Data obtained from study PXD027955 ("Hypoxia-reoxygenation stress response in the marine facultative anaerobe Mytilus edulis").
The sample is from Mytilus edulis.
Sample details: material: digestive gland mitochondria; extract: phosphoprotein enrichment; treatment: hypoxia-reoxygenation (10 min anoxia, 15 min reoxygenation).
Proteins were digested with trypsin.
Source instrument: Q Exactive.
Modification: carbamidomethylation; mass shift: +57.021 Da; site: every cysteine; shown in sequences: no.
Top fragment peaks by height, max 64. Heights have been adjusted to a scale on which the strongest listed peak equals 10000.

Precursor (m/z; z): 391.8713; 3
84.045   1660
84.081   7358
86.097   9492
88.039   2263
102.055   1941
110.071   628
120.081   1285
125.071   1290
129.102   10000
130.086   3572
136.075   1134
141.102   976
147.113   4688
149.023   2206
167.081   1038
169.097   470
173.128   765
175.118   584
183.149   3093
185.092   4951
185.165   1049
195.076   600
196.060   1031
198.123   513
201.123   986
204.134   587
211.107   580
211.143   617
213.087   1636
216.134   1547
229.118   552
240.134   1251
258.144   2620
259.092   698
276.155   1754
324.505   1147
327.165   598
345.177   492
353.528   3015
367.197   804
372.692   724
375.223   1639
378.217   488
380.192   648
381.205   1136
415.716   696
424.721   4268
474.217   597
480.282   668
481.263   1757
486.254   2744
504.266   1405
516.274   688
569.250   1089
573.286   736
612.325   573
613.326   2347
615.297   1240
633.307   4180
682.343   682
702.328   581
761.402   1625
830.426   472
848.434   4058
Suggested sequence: DPISKEEVEK
Posterior probability: 0.99
Not ruled out: nothing close
PTMs: none
Elemental formula: C50H84N12O20
Theoretical neutral mass: 1172.5925 Da
Bonds covered: 9 of 9
Source protein: TraB domain-containing protein (MEDL_27325, A0A8S3RWN0)
Residues: 224-233
Protein's organism: Mytilus edulis
Marked peaks:
147.113: y1
276.155: y2
375.223: y3
504.266: y4
633.307: y5
761.402: y6
381.205: y6^2+
848.434: y7
424.721: y7^2+
481.263: y8^2+
353.528: y9^3+
213.087: b2
129.102: y1-H2O
130.086: y1-NH3
258.144: y2-H2O
486.254: y4-H2O
615.297: y5-H2O
372.692: y6-NH3^2+
830.426: y7-H2O
415.716: y7-H2O^2+
195.076: b2-H2O
88.039: a1
185.092: a2
173.128: internal-IS-CO
183.149: internal-PI-CO
198.123: internal-SK-H2O
201.123: internal-IS
211.107: internal-EV-H2O
211.143: internal-PI
216.134: internal-SK
229.118: internal-EV
259.092: internal-EE
327.165: internal-SKE-H2O
345.177: internal-SKE
474.217: internal-SKEE
84.045: imm. E-H2O
84.081: imm. K-NH3
86.097: imm. L/I
102.055: imm. E